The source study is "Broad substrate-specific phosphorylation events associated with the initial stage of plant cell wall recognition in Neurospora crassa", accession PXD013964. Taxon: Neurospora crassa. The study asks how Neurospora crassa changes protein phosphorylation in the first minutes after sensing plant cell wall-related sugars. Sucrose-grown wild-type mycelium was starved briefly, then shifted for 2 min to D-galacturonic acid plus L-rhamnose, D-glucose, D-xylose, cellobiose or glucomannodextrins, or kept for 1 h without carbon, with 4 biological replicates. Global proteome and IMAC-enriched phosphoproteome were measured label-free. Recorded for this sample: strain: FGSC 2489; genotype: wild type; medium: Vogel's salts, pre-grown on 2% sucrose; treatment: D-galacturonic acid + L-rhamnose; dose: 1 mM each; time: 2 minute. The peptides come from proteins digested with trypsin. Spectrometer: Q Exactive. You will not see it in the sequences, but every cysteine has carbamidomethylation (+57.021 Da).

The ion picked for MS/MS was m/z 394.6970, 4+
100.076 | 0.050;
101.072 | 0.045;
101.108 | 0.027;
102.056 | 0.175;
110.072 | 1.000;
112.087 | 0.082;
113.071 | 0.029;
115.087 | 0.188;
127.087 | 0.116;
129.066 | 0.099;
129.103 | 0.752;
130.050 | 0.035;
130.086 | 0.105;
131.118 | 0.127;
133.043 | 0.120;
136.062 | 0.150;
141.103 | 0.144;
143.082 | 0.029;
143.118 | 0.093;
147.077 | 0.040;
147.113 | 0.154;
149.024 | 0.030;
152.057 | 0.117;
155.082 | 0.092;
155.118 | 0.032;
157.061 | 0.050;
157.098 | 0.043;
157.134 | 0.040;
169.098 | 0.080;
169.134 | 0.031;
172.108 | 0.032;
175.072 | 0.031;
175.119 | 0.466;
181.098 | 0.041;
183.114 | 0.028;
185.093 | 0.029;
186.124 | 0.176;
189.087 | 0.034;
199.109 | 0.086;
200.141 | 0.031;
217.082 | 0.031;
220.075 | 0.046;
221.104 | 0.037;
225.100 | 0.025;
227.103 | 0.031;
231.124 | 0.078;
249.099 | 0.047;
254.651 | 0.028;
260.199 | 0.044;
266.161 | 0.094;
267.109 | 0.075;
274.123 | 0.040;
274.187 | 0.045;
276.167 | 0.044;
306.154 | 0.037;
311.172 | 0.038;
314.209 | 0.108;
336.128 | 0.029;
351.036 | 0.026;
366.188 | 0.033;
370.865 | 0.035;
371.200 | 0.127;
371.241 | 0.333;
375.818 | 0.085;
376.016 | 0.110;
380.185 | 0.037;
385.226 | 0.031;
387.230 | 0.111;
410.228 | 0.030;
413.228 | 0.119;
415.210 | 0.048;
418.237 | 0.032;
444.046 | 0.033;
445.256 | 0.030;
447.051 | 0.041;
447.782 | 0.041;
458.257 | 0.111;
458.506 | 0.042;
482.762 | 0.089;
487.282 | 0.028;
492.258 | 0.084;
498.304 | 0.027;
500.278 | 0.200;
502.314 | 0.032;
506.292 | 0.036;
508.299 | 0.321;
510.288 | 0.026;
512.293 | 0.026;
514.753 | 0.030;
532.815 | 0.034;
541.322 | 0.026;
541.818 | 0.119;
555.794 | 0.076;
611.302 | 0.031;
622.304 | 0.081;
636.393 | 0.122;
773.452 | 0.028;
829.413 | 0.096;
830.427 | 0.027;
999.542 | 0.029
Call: LCSSEPEHKHPVR (99%)
Elemental formula: C66H106N22O21S
Theoretical neutral mass: 1574.7624 Da
Mass error: -2.2 ppm
Explained intensity: 39%
Cleavages seen: 8 of 12
Measured neutral mass: 1574.759 Da
Stretches of unproven order: L1-C2, S3-E5, P6-E7
What each peak is:
y1	175.119
y2	274.187
y3	371.241
y3++	186.124
y4	508.299
y4++	254.651
y5	636.393
y6	773.452
y6++	387.230
y8	999.542
y8++	500.278
b2	274.123
y9-H2O++	555.794
int PEHK	492.258
imm K	101.108
imm E	102.056
imm H	110.072
imm R-NH3	112.087
imm C(cam)	133.043